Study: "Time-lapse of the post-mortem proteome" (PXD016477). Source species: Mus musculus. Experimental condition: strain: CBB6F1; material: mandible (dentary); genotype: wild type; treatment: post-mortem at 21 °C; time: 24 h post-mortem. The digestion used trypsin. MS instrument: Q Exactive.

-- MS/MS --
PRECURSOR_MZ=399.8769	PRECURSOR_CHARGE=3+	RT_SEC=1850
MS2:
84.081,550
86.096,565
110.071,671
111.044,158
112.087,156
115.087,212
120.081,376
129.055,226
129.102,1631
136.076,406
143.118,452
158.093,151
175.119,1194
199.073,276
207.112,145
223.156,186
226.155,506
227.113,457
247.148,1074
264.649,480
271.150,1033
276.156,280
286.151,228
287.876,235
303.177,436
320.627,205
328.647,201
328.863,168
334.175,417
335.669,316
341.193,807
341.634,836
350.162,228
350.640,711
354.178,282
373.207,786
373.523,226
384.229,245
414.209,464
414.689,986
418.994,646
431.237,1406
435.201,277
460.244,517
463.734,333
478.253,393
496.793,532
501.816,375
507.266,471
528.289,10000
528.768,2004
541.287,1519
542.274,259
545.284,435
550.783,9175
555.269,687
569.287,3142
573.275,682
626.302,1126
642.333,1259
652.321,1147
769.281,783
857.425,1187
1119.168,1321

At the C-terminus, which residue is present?
R (arginine).

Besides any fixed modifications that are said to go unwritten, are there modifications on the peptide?
Modifications to report: none.

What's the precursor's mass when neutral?
1196.609 Da, where the mass equals 3 times (m/z − 1.00728).

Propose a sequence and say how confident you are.
PSRPMTPQQR 99%

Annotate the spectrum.
175.119 [y1 +R] | 303.177 [y2 +Q] | 431.237 [y3 +Q] | 528.289 [y4 +P] | 264.649 [y4^2] | 857.425 [y7 +PMT] | 507.266 [y8^2 +R] | 550.783 [y9^2 +S] | 341.193 [b3 +PSR] | 569.287 [b5 +PM] | 335.669 [b6^2 +T] | 158.093 [y1-NH3] | 286.151 [y2-NH3] | 414.209 [y3-NH3] | 542.274 [y9-NH3^2] | 652.321 [b6-H2O] | 354.178 [PQQ internal] | 112.087 [imm(R-NH3)]

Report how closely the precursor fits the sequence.
+0.4 ppm, based on a calculated m/z of 399.8768.

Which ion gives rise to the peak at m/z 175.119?
It is y1 at m/z 175.119: the last residue (R), charge 1+.

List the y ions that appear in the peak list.
y1, y2, y3, y4, y7, y8 and y9.